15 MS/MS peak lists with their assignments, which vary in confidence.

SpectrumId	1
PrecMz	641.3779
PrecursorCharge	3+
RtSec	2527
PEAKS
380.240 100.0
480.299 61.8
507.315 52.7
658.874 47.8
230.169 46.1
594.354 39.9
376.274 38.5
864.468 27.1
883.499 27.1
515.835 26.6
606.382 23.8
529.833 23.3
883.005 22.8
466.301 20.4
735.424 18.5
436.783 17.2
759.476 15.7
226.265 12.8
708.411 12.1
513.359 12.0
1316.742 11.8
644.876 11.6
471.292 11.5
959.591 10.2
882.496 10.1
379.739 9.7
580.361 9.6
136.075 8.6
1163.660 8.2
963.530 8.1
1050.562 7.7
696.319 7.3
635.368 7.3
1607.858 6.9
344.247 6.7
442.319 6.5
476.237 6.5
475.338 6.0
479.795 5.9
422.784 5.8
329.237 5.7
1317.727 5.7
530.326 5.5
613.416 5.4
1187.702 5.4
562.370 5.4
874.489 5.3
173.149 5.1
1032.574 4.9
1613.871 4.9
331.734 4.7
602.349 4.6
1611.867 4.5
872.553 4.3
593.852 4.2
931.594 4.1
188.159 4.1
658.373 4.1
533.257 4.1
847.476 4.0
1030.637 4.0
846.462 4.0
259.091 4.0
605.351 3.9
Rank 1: [TMT6plex]-K[TMT6plex]GDLSVEEVMK[TMT6plex]
Conf.: 0.99
Explained intensity: 66%
Assignments: 230.169 is tag ion, 259.091 is internal-EE, 376.274 is y1, 380.240 is b3^2, 436.783 is b4^2, 471.292 is b5-18^2, 480.299 is b5^2, 507.315 is y2, 529.833 is b6^2, 594.354 is b7^2, 606.382 is y3, 635.368 is p-18^3, 658.874 is b8^2, 708.411 is b9^2, 735.424 is y4, 759.476 is b3, 846.462 is y5-18, 864.468 is y5, 872.553 is b4, 931.594 is a5, 959.591 is b5, 963.530 is y6, 1050.562 is y7, 1163.660 is y8, 1187.702 is b7, 1316.742 is b8

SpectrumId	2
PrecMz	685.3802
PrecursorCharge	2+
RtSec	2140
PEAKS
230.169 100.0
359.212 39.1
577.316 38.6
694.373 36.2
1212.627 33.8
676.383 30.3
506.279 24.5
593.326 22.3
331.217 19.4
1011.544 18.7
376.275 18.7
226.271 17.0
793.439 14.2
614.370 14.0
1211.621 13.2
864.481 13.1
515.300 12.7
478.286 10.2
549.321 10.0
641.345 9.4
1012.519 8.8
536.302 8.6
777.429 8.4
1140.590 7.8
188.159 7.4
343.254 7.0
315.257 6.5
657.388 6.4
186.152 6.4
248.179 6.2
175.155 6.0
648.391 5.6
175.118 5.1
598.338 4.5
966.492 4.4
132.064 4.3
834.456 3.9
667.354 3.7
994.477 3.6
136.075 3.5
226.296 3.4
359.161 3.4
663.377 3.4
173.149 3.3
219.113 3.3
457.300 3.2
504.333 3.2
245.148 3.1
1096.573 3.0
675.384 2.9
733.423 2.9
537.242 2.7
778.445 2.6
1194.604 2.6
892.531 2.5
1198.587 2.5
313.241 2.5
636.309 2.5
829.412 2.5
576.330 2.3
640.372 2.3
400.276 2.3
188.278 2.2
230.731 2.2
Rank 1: [TMT6plex]-EFAVTGC[Carbamidomethyl]K[TMT6plex]
Conf.: 0.99
Explained intensity: 64%
Assignments: 219.113 is internal-FA, 230.169 is tag ion, 331.217 is a1, 359.212 is b1, 376.275 is y1, 478.286 is a2, 506.279 is b2, 536.302 is y2, 549.321 is a3, 577.316 is b3, 593.326 is y3, 648.391 is a4, 676.383 is b4, 694.373 is y4, 777.429 is b5, 793.439 is y5, 834.456 is b6, 864.481 is y6, 966.492 is a7, 994.477 is b7, 1011.544 is y7

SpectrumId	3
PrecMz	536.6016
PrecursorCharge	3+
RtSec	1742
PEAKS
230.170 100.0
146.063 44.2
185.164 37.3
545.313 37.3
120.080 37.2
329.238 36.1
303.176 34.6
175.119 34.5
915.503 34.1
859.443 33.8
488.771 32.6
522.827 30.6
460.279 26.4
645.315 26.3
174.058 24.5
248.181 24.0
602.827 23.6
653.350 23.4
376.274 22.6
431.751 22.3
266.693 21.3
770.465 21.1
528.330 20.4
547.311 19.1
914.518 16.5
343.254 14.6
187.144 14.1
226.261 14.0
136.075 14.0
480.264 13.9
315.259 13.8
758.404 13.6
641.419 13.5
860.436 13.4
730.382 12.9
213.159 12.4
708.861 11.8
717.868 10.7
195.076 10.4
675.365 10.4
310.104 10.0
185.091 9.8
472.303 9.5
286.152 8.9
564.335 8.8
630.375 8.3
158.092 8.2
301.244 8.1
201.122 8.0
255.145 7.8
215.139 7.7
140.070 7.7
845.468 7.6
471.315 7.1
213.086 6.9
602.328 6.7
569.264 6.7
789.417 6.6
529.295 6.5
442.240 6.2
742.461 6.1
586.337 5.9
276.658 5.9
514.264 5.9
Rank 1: [Acetyl]-METDLNSQDRK[TMT6plex]
Conf.: 0.99
Explained intensity: 35%
Assignments: 146.063 is a1, 174.058 is b1, 230.170 is tag ion, 266.693 is y2^2, 376.274 is y1, 431.751 is y5^2, 480.264 is y6-17^2, 488.771 is y6^2, 545.313 is y7^2, 602.827 is y8^2, 630.375 is y3-17, 653.350 is y9^2, 708.861 is y10-18^2, 717.868 is y10^2, 845.468 is y5-17

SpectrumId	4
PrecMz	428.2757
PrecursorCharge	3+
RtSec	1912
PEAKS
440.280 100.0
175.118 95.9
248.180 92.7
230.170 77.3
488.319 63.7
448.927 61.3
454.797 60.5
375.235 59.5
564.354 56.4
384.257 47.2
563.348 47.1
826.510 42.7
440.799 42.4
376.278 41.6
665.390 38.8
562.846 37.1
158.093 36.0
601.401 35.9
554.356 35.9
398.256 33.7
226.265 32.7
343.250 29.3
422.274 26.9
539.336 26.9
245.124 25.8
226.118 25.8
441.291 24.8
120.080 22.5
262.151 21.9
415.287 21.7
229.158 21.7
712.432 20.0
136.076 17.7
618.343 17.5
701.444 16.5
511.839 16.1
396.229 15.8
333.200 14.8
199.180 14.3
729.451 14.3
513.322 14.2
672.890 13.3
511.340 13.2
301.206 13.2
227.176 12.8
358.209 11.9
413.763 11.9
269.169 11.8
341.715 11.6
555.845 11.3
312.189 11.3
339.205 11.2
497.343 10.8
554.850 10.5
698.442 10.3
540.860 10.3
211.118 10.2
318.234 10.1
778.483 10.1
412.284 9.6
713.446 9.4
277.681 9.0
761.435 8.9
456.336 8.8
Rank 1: [TMT6plex]-ARPQLILSR
Conf.: 0.99
Explained intensity: 56%
Assignments: 158.093 is y1-17, 175.118 is y1, 199.180 is internal-LI-28, 226.118 is internal-PQ, 227.176 is internal-LI, 229.158 is b2^2, 230.170 is tag ion, 245.124 is y2-17, 262.151 is y2, 269.169 is b3-17^2, 277.681 is b3^2, 301.206 is b1, 333.200 is b4-17^2, 339.205 is internal-PQL, 341.715 is b4^2, 358.209 is y3-17, 375.235 is y3, 398.256 is b5^2, 413.763 is y7^2, 422.274 is p-18^3, 440.280 is b2-17, 454.797 is b6^2, 488.319 is y4, 511.340 is b7^2, 511.839 is b7^2 iso1, 554.356 is b3, 554.850 is b8^2, 601.401 is y5, 665.390 is b4-17, 712.432 is y6-17, 729.451 is y6, 778.483 is b5-17, 826.510 is y7

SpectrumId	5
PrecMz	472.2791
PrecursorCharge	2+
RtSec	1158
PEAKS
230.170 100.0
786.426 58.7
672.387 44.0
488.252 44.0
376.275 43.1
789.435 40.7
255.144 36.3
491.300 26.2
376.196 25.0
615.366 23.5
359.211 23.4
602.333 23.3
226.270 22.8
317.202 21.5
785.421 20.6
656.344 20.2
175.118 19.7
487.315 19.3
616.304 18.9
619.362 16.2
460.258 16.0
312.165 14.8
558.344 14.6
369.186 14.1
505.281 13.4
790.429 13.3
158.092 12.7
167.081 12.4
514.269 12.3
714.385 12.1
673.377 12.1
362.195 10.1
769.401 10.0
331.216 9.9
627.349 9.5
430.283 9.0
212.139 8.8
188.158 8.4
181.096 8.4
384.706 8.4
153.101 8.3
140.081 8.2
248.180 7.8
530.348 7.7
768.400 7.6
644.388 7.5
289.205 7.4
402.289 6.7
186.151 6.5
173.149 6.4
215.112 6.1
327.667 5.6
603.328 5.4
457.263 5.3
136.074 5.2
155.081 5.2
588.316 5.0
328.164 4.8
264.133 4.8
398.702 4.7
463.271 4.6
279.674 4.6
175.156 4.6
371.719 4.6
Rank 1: [TMT6plex]-SLGAGGPR
Conf.: 0.99
Explained intensity: 36%
Assignments: 158.092 is y1-17, 175.118 is y1, 230.170 is tag ion, 255.144 is y2-17, 289.205 is a1, 312.165 is y3-17, 317.202 is b1, 369.186 is y4-17, 402.289 is a2, 430.283 is b2, 463.271 is p-18^2, 514.269 is y6, 530.348 is a4, 558.344 is b4, 615.366 is b5, 627.349 is y7, 644.388 is a6, 672.387 is b6

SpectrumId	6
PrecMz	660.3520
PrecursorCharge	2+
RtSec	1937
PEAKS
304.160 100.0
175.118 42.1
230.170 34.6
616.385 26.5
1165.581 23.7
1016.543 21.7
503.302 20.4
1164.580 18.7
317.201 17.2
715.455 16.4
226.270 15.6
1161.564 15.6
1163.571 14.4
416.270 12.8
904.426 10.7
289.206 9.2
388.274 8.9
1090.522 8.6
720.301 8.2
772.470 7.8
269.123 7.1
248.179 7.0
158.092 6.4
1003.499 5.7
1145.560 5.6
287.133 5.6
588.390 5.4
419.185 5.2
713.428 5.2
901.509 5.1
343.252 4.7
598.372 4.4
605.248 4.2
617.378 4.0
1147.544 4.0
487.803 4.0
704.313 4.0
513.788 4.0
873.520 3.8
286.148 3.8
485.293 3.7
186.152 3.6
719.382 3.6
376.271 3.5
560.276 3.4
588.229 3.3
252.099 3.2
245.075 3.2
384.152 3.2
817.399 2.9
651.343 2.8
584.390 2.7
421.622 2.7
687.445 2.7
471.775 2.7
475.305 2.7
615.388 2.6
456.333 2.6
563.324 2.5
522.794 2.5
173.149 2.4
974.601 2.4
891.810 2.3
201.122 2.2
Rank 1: [TMT6plex]-SVSLVGEDER
Conf.: 0.99
Explained intensity: 67%
Assignments: 158.092 is y1-17, 175.118 is y1, 201.122 is internal-SL, 230.170 is tag ion, 245.075 is internal-ED, 286.148 is y2-18, 287.133 is y2-17, 289.206 is a1, 304.160 is y2, 317.201 is b1, 388.274 is a2, 416.270 is b2, 419.185 is y3, 475.305 is a3, 485.293 is b3-18, 503.302 is b3, 588.229 is y5-17, 588.390 is a4, 598.372 is b4-18, 605.248 is y5, 616.385 is b4, 651.343 is p-18^2, 704.313 is y6, 715.455 is b5, 772.470 is b6, 817.399 is y7, 873.520 is a7, 901.509 is b7, 904.426 is y8, 1003.499 is y9, 1016.543 is b8

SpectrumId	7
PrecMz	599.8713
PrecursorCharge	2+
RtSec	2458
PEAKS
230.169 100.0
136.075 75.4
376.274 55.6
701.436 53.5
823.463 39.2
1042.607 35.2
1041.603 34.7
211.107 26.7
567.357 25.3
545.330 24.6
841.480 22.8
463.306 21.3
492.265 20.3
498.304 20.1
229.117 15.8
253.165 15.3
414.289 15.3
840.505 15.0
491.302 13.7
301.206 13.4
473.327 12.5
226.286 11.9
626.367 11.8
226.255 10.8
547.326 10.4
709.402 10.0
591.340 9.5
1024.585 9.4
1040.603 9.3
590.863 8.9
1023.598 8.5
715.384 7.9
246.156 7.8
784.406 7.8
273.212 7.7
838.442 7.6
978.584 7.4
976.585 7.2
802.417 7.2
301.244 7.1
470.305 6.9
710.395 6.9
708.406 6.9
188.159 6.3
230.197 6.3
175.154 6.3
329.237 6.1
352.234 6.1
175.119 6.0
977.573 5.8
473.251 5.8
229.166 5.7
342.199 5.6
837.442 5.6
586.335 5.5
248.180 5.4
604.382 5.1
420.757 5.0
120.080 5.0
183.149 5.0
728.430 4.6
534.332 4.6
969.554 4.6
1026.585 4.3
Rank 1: [Acetyl]-SVLRPLDK[TMT6plex]
Conf.: 0.99
Explained intensity: 39%
Assignments: 211.107 is b2-18, 229.117 is b2, 230.169 is tag ion, 342.199 is b3, 376.274 is y1, 420.757 is y5-17^2, 470.305 is a4, 491.302 is y2, 498.304 is b4, 590.863 is p-18^2, 604.382 is y3, 701.436 is y4, 823.463 is b7, 840.505 is y5-17

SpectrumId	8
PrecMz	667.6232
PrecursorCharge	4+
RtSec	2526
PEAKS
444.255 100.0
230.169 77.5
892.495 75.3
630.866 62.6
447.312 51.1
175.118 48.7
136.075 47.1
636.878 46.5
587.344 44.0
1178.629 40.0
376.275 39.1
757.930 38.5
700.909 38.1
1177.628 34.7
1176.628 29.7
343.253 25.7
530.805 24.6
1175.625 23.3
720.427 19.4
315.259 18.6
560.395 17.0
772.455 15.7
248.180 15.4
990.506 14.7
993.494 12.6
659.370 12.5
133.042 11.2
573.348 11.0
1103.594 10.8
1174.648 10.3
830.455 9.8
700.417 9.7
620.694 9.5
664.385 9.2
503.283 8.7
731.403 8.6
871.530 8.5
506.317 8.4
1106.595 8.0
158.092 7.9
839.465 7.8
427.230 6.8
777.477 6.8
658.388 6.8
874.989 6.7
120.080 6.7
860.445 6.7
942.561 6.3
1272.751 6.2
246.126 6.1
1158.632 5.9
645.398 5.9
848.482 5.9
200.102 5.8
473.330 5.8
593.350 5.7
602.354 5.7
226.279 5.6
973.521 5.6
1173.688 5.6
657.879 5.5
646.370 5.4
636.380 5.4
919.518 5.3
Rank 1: [TMT6plex]-K[TMT6plex]EENTLVQNYAAQC[Carbamidomethyl]IAK[TMT6plex]
Conf.: 0.99
Explained intensity: 40%
Assignments: 133.042 is immonium C(cam), 136.075 is immonium Y, 230.169 is tag ion, 376.275 is y1, 447.312 is y2, 530.805 is b5^2, 560.395 is y3, 587.344 is b6^2, 636.878 is b7^2, 700.909 is b8^2, 720.427 is y4, 757.930 is b9^2, 830.455 is b10-18^2, 839.465 is b10^2, 848.482 is y5, 874.989 is b11^2, 919.518 is y6, 1173.688 is b6, 1272.751 is b7

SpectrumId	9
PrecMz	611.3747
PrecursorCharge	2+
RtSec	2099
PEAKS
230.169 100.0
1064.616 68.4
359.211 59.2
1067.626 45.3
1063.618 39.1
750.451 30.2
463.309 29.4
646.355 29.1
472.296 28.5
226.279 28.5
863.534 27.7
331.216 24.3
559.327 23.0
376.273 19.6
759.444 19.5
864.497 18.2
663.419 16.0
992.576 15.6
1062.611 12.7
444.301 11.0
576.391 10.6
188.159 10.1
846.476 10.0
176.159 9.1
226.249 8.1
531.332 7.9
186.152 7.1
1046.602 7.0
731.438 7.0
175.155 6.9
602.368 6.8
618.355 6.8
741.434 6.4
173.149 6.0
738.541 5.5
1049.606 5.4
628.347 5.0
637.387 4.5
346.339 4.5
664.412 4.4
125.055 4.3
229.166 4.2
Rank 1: [TMT6plex]-ELSSLSK[TMT6plex]
Conf.: 0.50
Other candidates: [TMT6plex]-EISSLSK[TMT6plex] [0.50]
Assignments for the first candidate: 230.169 is tag ion, 331.216 is a1, 359.211 is b1, 376.273 is y1, 444.301 is a2, 463.309 is y2, 472.296 is b2, 531.332 is a3, 559.327 is b3, 576.391 is y3, 602.368 is p-18^2, 628.347 is b4-18, 646.355 is b4, 663.419 is y4, 741.434 is b5-18, 750.451 is y5, 759.444 is b5, 846.476 is b6, 863.534 is y6

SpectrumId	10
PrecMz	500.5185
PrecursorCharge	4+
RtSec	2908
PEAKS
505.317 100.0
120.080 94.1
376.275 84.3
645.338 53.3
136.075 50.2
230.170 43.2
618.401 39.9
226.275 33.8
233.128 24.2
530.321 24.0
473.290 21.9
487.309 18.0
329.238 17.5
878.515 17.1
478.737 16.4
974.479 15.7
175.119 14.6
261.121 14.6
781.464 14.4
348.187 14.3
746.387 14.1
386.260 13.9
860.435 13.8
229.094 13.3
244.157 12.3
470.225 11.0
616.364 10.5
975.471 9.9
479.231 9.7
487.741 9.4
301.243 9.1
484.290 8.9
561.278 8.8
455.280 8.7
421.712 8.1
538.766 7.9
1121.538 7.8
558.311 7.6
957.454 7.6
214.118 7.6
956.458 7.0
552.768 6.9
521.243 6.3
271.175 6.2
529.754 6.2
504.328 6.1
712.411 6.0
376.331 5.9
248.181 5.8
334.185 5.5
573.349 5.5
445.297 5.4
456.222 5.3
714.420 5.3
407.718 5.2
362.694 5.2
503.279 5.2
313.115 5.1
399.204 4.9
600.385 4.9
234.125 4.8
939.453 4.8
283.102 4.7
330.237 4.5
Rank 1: [TMT6plex]-VGSGDTNNFPYLEK[TMT6plex]
Conf.: 0.99
Explained intensity: 70%
Assignments: 120.080 is immonium F, 136.075 is immonium Y, 229.094 is internal-NN, 230.170 is tag ion, 233.128 is internal-PY-28, 244.157 is y2-18^2, 261.121 is internal-PY, 301.243 is a1, 329.238 is b1, 376.275 is y1, 386.260 is b2, 445.297 is a3, 455.280 is b3-18, 473.290 is b3, 487.309 is y2-18, 505.317 is y2, 600.385 is y3-18, 618.401 is y3, 645.338 is b5, 746.387 is b6, 781.464 is y4, 860.435 is b7, 878.515 is y5, 956.458 is b8-18, 957.454 is b8-17, 974.479 is b8, 1121.538 is b9

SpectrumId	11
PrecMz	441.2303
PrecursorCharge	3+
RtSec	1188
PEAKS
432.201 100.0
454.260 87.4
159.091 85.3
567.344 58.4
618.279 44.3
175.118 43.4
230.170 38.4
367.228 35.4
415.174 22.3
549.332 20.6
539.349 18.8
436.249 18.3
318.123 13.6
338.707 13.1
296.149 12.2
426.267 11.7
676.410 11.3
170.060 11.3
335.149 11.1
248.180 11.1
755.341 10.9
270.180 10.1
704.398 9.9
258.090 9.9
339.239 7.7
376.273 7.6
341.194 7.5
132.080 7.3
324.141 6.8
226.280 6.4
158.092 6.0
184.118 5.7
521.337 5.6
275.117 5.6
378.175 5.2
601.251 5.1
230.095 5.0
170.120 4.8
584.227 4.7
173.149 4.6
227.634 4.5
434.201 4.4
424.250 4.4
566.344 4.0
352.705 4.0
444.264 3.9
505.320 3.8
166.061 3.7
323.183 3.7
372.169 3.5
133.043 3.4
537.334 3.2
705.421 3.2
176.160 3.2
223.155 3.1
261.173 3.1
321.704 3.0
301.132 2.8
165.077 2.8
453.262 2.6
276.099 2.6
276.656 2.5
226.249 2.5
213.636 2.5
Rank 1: [TMT6plex]-HSIHWPC[Carbamidomethyl]R
Conf.: 0.99
Explained intensity: 78%
Assignments: 133.043 is immonium C(cam), 158.092 is y1-17, 159.091 is immonium W, 175.118 is y1, 184.118 is b1^2, 227.634 is b2^2, 230.095 is internal-PC[Carbamidomethyl]-28, 230.170 is tag ion, 258.090 is internal-PC[Carbamidomethyl], 301.132 is y4-17^2, 318.123 is y2-17, 335.149 is y2, 352.705 is b4^2, 367.228 is b1, 378.175 is y5^2, 415.174 is y3-17, 426.267 is a2, 432.201 is y3, 436.249 is b2-18, 454.260 is b2, 539.349 is a3, 549.332 is b3-18, 567.344 is b3, 601.251 is y4-17, 618.279 is y4, 676.410 is a4, 704.398 is b4, 755.341 is y5

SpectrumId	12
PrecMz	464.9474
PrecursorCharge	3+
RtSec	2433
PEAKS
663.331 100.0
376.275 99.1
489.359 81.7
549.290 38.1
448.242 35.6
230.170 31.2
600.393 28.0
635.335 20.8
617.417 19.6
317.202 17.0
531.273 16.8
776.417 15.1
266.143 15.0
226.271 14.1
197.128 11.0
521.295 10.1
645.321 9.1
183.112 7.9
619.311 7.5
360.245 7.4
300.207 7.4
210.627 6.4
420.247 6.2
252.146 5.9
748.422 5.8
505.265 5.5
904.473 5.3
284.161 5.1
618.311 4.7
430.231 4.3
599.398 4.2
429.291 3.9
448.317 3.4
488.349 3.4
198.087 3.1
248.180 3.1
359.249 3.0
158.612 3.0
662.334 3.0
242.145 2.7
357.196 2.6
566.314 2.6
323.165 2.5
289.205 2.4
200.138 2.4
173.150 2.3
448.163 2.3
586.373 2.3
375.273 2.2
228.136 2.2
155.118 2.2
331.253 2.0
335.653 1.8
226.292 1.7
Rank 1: [TMT6plex]-SMTNLQIK[TMT6plex]
Conf.: 0.99
Explained intensity: 78%
Assignments: 200.138 is internal-NL-28, 228.136 is internal-NL, 230.170 is tag ion, 289.205 is a1, 317.202 is b1, 359.249 is y1-17, 376.275 is y1, 420.247 is a2, 430.231 is b2-18, 448.242 is b2, 489.359 is y2, 521.295 is a3, 531.273 is b3-18, 549.290 is b3, 600.393 is y3-17, 617.417 is y3, 635.335 is a4, 645.321 is b4-18, 663.331 is b4, 748.422 is a5, 776.417 is b5, 904.473 is b6

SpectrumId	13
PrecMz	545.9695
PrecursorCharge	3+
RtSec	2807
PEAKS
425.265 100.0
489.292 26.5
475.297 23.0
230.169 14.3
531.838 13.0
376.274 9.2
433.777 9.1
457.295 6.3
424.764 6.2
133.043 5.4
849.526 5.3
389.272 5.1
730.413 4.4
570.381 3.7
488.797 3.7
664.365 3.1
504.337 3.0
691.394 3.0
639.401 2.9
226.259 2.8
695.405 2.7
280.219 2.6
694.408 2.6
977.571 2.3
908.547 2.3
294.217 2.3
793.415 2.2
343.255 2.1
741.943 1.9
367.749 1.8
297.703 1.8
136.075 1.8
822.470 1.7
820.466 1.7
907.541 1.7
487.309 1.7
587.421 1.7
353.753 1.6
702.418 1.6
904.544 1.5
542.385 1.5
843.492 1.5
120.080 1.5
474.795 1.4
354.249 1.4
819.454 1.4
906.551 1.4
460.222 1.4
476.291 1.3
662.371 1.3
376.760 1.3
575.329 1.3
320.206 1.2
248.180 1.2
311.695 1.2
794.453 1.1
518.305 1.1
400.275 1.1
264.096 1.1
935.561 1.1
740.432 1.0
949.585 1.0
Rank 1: [TMT6plex]-INLC[Carbamidomethyl]LEC[Carbamidomethyl]QK[TMT6plex]
Conf.: 0.90
Explained intensity: 19%
Assignments: 133.043 is immonium C(cam), 230.169 is tag ion, 343.255 is b1, 376.274 is y1, 457.295 is b2, 487.309 is y2-17, 504.337 is y2, 542.385 is a3, 570.381 is b3, 664.365 is y3, 702.418 is a4, 730.413 is b4, 793.415 is y4, 843.492 is b5

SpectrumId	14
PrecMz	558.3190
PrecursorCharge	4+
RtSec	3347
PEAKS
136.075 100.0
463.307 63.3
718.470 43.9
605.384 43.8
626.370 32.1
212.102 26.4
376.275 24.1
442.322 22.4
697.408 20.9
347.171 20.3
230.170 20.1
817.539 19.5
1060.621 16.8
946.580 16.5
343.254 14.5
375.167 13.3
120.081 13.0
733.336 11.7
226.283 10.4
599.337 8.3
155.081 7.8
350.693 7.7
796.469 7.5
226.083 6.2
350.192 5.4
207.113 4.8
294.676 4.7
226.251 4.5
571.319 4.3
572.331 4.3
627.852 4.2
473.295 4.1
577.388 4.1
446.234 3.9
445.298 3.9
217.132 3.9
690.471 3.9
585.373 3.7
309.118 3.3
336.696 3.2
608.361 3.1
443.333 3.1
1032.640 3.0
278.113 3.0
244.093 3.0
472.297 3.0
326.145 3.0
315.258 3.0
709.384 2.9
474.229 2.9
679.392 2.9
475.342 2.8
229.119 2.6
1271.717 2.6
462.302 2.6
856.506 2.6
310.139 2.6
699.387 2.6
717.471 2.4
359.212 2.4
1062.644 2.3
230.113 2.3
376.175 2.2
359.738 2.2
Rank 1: [TMT6plex]-LVYLVENPGGYVAYSK[TMT6plex]
Conf.: 0.99
Explained intensity: 76%
Assignments: 136.075 is immonium Y, 155.081 is internal-PG, 212.102 is internal-NP, 226.083 is internal-EN-18, 229.119 is internal-VE, 230.170 is tag ion, 244.093 is internal-EN, 278.113 is internal-GGY, 315.258 is a1, 326.145 is internal-NPGG, 343.254 is b1, 375.167 is internal-PGGY, 376.275 is y1, 442.322 is b2, 445.298 is y2-18, 463.307 is y2, 577.388 is a3, 605.384 is b3, 608.361 is y3-18, 626.370 is y3, 679.392 is y4-18, 690.471 is a4, 697.408 is y4, 718.470 is b4, 796.469 is y5, 817.539 is b5, 946.580 is b6, 1060.621 is b7, 1271.717 is b10

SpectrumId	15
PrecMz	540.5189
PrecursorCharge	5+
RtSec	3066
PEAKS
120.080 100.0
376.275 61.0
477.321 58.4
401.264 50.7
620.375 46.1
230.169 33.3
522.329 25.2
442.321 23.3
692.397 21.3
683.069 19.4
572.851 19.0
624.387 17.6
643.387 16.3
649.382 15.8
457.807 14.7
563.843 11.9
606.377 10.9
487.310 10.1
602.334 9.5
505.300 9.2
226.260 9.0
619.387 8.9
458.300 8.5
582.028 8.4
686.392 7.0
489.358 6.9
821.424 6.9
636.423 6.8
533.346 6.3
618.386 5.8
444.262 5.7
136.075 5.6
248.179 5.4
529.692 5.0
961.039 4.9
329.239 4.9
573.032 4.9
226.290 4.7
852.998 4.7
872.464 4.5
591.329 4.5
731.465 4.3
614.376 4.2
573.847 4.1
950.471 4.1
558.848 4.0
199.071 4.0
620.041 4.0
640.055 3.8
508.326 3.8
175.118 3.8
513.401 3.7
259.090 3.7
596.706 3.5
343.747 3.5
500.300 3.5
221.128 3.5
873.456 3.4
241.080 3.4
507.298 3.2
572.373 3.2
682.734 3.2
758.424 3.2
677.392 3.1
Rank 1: [TMT6plex]-K[TMT6plex]VDLETLK[TMT6plex]EDSEFTK[TMT6plex]
Conf.: 0.99
Explained intensity: 64%
Assignments: 120.080 is immonium F, 230.169 is tag ion, 343.747 is b2^2, 376.275 is y1, 401.264 is b3^2, 457.807 is b4^2, 477.321 is y2, 522.329 is b5^2, 563.843 is b6-18^2, 572.851 is b6^2, 582.028 is b9^3, 602.334 is internal-K[TMT6plex]ED, 606.377 is y3-18, 620.375 is b10^3, 624.387 is y3, 649.382 is b11^3, 692.397 is b12^3

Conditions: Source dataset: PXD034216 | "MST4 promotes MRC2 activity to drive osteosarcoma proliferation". Origin (species): Homo sapiens. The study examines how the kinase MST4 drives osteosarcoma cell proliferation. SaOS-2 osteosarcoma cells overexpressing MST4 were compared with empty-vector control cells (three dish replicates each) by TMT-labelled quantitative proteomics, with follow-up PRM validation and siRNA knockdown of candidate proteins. Conditions of this sample: strain: SaOS-2; material: osteosarcoma cells; tmt mix: MST4 overexpression and empty vector control, three replicates each. The digesting enzyme was trypsin. Instrument = Orbitrap Fusion; fragmentation = HCD.